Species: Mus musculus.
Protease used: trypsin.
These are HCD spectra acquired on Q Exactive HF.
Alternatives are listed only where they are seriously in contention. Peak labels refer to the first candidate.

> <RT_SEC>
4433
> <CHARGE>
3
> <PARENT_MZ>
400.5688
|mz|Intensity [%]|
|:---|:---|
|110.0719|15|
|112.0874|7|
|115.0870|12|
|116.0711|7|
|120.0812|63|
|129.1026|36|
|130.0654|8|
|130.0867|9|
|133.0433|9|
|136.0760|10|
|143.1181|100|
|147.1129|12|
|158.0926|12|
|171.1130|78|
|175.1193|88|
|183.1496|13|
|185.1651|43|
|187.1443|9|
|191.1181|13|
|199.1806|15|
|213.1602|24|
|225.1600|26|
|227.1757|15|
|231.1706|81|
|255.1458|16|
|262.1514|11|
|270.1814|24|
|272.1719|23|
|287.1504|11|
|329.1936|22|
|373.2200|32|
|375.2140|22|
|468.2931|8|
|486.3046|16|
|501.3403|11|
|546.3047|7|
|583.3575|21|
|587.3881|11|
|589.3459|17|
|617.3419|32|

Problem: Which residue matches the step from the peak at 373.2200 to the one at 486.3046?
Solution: Difference 113.0846, in line with leucine or isoleucine (L/I) (residue mass 113.0841).

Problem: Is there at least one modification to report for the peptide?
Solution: No reportable modification.

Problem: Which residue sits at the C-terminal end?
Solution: Arginine, R.

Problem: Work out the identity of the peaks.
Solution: 175.1193 -> y1, 272.1719 -> y2, 373.2200 -> y3, 486.3046 -> y4, 583.3575 -> y5, 375.2140 -> b3, 617.3419 -> b5, 158.0926 -> y1-NH3, 255.1458 -> y2-NH3, 468.2931 -> y4-H2O, 191.1181 -> a2, 589.3459 -> a5, 546.3047 -> internal FRLE, 112.0874 -> immonium R-NH3, 120.0812 -> immonium F

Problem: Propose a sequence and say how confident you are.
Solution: AFRLEPLTPR
Conf.: 0.99

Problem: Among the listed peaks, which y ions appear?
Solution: y1, y2, y3, y4 and y5.